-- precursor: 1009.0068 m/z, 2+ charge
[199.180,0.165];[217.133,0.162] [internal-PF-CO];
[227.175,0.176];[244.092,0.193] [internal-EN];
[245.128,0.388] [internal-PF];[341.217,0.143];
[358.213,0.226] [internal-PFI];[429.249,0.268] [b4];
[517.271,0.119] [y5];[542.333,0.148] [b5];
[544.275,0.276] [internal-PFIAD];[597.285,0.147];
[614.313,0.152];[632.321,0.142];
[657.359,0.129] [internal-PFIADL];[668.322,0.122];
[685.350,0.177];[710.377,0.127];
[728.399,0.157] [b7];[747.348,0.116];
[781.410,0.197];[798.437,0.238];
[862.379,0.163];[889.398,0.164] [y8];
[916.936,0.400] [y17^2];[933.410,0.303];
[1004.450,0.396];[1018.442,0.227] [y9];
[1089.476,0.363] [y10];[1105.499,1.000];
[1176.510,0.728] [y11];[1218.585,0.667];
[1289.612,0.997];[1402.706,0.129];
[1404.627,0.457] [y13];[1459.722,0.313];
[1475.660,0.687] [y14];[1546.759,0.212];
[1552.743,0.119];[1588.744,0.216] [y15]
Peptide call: IAPFIADLSAENEEGAVDR (90%)
Modified residues: none
Molecular formula: C87H137N23O32
Calculated monoisotopic mass: 2015.9800 Da
Bonds covered: 10 of 18
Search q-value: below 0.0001
Residues whose order the peaks leave open: I1-A2, P3-F4, N12-E14, G15-R19
Further peaks fit a co-eluting peptide: ILNESGLAITAADDLDDAAK/2 at m/z 1008.51, with 227.175 = b2, 341.217 = b3, 614.313 = b6, 632.321 = y6, 747.348 = y7, 798.437 = b8, 862.379 = y8, 933.410 = y9, 1004.450 = y10, 1105.499 = y11, 1218.585 = y12, 1402.706 = y14, 1459.722 = y15, 1546.759 = y16

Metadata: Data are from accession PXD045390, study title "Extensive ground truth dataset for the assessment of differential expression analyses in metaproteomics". The digesting enzyme was trypsin. Recorded with HCD fragmentation (instrument: Orbitrap Exploris 480).